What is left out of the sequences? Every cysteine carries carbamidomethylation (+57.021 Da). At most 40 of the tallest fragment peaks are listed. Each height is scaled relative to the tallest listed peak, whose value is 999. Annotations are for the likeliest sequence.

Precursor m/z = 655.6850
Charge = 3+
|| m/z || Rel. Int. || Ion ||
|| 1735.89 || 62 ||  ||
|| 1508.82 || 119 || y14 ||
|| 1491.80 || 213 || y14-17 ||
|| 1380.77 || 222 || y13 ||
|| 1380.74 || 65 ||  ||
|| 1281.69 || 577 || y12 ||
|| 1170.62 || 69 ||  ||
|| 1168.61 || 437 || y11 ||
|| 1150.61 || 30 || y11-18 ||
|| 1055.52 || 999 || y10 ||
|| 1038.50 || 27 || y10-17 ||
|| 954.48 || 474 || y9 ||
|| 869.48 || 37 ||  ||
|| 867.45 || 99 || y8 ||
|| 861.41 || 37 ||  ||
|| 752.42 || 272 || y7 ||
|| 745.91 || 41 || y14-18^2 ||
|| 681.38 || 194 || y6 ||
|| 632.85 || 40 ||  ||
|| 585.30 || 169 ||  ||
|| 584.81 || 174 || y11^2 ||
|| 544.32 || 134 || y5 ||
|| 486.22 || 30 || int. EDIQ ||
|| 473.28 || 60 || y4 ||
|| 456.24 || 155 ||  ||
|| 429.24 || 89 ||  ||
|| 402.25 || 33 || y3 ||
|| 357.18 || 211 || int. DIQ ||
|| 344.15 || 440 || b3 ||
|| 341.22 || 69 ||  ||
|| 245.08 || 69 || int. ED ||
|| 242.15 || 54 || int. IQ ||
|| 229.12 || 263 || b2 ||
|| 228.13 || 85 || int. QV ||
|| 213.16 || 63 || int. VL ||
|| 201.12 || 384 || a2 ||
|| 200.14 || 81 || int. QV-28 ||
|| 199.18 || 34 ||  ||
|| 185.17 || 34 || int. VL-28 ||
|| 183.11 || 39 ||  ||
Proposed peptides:
1. VEDIQVLLTSDAHAANLR, probability 99%
Modified residues: none | Theoretical neutral mass: 1964.0327 Da | Explained intensity: 87% | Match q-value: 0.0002 | Observed mass: 1964.033 Da

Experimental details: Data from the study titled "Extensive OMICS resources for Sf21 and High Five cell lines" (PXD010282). The study's record names Spodoptera frugiperda and Trichoplusia ni. Sample conditions: strain: High Five; material: cells; extract: tryptic peptides, high pH reversed-phase prefractionated; method: MaxQuant Andromeda peak list, HCD FTMS. Protease for the digest: trypsin. Processing: isotope clusters collapsed and converted to charge 1; other peaks left as measured.